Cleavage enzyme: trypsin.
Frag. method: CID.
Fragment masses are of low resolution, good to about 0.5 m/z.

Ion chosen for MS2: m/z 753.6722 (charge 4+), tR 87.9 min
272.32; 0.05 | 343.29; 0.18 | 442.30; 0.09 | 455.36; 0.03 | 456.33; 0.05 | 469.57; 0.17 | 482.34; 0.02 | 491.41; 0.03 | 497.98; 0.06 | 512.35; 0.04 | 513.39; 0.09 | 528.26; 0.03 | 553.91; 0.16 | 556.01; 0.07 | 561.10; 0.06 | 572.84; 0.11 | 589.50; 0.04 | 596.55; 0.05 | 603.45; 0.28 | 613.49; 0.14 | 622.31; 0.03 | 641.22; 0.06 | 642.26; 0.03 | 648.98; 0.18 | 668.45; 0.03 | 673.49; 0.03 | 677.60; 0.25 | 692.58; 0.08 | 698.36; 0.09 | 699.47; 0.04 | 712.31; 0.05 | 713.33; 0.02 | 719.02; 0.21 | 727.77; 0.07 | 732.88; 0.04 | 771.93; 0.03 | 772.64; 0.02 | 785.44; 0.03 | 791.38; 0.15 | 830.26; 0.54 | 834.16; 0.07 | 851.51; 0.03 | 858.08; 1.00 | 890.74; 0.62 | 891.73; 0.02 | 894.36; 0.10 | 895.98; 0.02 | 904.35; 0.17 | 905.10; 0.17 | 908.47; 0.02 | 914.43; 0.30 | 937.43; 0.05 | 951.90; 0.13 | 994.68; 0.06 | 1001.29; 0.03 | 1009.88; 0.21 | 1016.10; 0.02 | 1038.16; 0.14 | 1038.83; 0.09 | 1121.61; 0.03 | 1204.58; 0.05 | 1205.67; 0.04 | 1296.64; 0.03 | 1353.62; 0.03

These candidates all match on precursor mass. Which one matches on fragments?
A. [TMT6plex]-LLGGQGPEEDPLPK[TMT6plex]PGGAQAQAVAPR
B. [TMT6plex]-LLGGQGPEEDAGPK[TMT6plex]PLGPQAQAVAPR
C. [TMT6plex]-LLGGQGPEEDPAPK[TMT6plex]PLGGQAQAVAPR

B fits best.

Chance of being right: 99%
Ion assignments: 272.32 y2; 442.30 y4; 712.31 y7; 937.43 y9; 469.57 y9++; 994.68 y10; 497.98 y10++; 1204.58 y12; 830.26 y14++; 553.91 y14+++; 858.08 y15++; 572.84 y15+++; 894.36 y16++; 951.90 y17++; 1016.10 y18++; 890.74 y25+++; 456.33 b2; 698.36 b5; 613.49 b10++; 1296.64 b11; 648.98 b11++; 1353.62 b12; 904.35 b14++; 1009.88 b16++; 1038.16 b17++; 343.29 b1 or y3; 513.39 y5 or b3; 699.47 b5 13C; 713.33 y7 13C; 1205.67 y12 13C